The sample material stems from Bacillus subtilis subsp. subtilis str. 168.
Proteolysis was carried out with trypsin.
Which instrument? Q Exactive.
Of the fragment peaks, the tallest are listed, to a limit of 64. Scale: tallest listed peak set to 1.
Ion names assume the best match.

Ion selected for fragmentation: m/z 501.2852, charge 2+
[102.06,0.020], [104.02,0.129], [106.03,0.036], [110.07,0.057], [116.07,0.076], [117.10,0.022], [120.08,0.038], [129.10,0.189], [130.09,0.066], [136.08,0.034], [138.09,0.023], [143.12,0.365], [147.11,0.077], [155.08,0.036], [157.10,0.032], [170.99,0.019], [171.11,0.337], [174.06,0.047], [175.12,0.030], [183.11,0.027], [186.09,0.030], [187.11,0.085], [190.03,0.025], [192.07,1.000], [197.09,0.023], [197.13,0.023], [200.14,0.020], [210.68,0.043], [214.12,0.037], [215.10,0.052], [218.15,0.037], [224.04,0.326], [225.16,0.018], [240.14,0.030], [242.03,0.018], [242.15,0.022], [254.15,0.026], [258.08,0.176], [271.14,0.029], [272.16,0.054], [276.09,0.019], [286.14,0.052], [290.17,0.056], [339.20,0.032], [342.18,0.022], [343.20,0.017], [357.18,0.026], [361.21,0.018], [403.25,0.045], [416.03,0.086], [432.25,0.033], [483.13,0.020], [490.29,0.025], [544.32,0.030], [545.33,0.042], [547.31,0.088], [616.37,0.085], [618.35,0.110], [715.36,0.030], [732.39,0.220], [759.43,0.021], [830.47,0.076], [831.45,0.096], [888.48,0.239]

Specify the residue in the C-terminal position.
Lysine [K].

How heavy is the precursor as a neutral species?
1000.556 Da [(m/z − 1.00728) × 2].

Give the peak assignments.
y1 +K 147.11 | y2 +E[Methyl] 290.17 | y3 +L 403.25 | y4 +S 490.29 | y5 +G 547.31 | y6 +A 618.35 | y7 +N 732.39 | y8 +V 831.45 | y9 +G 888.48 | b2 +IG 171.11 | y1-18 129.10 | y1-17 130.09 | y2-18 272.16 | y7-17 715.36 | a2 143.12 | internal GVN 271.14 | internal GVNA 342.18

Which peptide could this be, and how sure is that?
1. IGVNAGSLE[Methyl]K 0.90

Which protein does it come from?
4-hydroxy-3-methylbut-2-en-1-yl diphosphate synthase (flavodoxin) (ispG, P54482), residues 134 to 143.

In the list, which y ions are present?
y1, y2, y3, y4, y5, y6, y7, y8 and y9.

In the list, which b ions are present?
b2.